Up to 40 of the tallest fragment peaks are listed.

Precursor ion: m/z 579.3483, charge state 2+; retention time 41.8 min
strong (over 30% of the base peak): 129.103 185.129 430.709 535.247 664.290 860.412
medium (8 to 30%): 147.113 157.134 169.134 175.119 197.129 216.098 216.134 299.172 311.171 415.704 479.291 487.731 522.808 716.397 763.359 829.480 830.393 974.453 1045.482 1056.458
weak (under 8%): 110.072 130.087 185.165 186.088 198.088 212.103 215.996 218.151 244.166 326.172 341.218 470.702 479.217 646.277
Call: ISKLEQQLAK 90%
Monoisotopic mass: 1156.6816 Da; Precursor mass error: +0.4 ppm; Protein's organism: Mus musculus; Precursor neutral mass: 1156.682 Da; Residues the ladder does not order: E5-L8
Peak labels: 147.113: y1, 218.151: y2, 716.397: y6, 829.480: y7, 479.291: y8^2, 522.808: y9^2, 129.103: y1-H2O, 130.087: y1-NH3

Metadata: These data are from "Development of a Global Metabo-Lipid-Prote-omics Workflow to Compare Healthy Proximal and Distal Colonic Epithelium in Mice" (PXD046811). The sample analysed here came from Mus musculus. Sample details: genotype: wild type; health: healthy. Enzymatic digestion was performed using trypsin. Data were collected with HCD fragmentation on Q Exactive HF-X.